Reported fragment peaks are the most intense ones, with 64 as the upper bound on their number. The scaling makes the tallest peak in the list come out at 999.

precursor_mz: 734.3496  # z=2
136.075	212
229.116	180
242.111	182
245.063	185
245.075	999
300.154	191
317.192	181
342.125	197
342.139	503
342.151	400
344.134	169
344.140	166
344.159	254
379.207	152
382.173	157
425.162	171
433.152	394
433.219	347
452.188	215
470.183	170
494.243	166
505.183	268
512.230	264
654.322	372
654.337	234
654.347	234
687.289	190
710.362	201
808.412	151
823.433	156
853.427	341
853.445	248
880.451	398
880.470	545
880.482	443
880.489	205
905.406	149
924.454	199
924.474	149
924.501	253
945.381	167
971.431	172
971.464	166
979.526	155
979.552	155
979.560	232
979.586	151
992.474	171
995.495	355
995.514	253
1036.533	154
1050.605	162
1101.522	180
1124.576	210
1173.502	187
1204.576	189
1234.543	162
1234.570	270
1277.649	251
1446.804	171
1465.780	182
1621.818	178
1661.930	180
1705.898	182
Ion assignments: 342.14 y3 +HDA | 512.23 y5 +GI | 654.32 y7 +AA | 853.43 y9 +AQ | 924.45 y10 +A | 995.50 y11 +A | 1124.58 y12 +E | 245.08 b2 +DE | 344.14 b3 +V | 494.24 y5-H2O | 300.15 internal VEA | 379.21 internal AGIH
Possible peptides:
- DEVEAAAQAAGIHDA | confident
Mods: none
Formula: C60H94N18O25
Theoretical neutral mass: 1466.6638 Da
Mass error: +14.2 ppm
Bonds covered: 8 of 14
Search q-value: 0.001
Species: Homo sapiens
Neutral mass: 1466.685 Da

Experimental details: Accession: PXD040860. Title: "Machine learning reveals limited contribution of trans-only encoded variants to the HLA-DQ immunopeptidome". The sample was obtained from Homo sapiens. There was no protease digestion in this experiment. The instrument was TripleTOF 5600.